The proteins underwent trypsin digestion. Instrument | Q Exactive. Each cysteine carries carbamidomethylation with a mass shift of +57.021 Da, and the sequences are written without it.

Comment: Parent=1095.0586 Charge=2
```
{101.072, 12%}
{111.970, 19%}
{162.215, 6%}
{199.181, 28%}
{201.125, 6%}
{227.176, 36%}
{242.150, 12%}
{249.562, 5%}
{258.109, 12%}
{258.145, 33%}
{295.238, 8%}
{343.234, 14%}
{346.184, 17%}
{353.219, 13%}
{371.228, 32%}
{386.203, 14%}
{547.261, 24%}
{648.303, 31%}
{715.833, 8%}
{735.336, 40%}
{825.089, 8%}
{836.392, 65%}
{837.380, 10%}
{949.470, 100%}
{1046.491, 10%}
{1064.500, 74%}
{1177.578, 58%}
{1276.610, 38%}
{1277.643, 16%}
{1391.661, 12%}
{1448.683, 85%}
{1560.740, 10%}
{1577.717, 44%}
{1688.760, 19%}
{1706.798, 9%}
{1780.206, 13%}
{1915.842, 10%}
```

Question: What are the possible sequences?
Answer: ILSGLQEGDVLDITSTSNNGR 99%

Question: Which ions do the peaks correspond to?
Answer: 346.184 -> y3, 547.261 -> y5, 648.303 -> y6, 735.336 -> y7, 836.392 -> y8, 949.470 -> y9, 1064.500 -> y10, 1177.578 -> y11, 1391.661 -> y13, 1448.683 -> y14, 1577.717 -> y15, 227.176 -> b2, 371.228 -> b4, 1046.491 -> y10-H2O, 715.833 -> y14-H2O++, 1560.740 -> y15-NH3, 1688.760 -> y16-NH3, 353.219 -> b4-H2O, 199.181 -> a2, 343.234 -> a4, 201.125 -> internal LS, 242.150 -> internal LQ, 258.109 -> internal QE, 258.145 -> internal LSG, 386.203 -> internal SGLQ, 101.072 -> immonium Q

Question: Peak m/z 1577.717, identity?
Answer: Identity of m/z 1577.717: y15 - the last 15 residues (EGDVLDITSTSNNGR), charge 1+.

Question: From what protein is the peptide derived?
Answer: RND family efflux transporter MFP subunit (TPE_0413, S6A7Y8, Treponema pedis), residues 315 to 335.

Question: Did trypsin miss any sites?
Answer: The peptide contains none.

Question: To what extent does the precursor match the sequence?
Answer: Error +2.5 ppm vs. calculated m/z 1095.0559.